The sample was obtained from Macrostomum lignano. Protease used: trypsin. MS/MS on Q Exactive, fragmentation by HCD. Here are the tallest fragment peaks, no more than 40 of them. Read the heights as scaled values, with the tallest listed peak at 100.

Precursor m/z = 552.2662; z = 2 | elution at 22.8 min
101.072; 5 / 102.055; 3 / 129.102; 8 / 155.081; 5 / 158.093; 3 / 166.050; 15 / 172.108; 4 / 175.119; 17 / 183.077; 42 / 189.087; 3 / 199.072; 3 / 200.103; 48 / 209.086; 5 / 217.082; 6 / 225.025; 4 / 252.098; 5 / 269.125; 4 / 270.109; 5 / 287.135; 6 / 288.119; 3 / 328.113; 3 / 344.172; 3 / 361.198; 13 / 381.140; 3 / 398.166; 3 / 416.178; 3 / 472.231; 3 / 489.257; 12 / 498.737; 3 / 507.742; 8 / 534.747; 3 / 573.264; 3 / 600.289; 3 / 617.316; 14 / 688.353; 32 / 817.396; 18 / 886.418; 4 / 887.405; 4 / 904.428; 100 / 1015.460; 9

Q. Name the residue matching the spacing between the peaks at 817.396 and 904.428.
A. The match is serine (S): gap 87.032, residue mass 87.032.

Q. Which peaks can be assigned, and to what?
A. 101.07 [immonium Q] | 102.06 [immonium E] | 158.09 [y1-NH3] | 172.11 [a2] | 175.12 [y1] | 183.08 [b2-NH3] | 189.09 [int SE-CO] | 199.07 [int SE-H2O] | 200.10 [b2] | 217.08 [int SE] | 269.13 [b3-H2O] | 270.11 [b3-NH3] | 287.14 [b3] | 288.12 [int SEA] | 344.17 [y2-NH3] | 361.20 [y2] | 398.17 [b4-H2O] | 416.18 [b4] | 472.23 [y3-NH3] | 489.26 [y3] | 507.74 [y8-H2O^2] | 600.29 [y4-NH3] | 617.32 [y4] | 688.35 [y5] | 817.40 [y6] | 886.42 [y7-H2O] | 887.41 [y7-NH3] | 904.43 [y7] | 1015.46 [y8-NH3]

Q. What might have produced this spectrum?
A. AQSEAQQWR, confident, 99%

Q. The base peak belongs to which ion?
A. The annotation at m/z 904.428 is y7, which stands for the last 7 residues (SEAQQWR), charge 1+.